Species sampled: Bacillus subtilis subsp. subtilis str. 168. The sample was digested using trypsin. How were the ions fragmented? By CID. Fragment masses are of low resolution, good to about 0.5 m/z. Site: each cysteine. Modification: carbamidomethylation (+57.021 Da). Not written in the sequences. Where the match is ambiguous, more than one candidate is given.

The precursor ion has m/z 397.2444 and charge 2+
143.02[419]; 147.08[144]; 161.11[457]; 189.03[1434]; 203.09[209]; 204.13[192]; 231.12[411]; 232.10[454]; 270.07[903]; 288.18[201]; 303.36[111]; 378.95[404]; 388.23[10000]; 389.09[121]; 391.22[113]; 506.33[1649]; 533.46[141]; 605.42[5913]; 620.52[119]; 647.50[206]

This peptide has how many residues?
7 residues long.

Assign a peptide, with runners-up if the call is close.
STVLFVK
Reliability: probable, 95%
Runners-up: none close

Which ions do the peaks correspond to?
147.08 -> y1, 506.33 -> y4, 605.42 -> y5, 189.03 -> b2, 288.18 -> b3, 647.50 -> b6, 270.07 -> b3-H2O, 161.11 -> a2, 388.23 -> prec-H2O++

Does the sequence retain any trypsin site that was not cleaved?
No missed cleavages.

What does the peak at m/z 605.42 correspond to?
That's y5 at m/z 605.42, in other words the last 5 residues (VLFVK), charge 1+.

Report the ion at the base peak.
Identity of m/z 388.23: prec-H2O++ - the whole peptide after loss of water.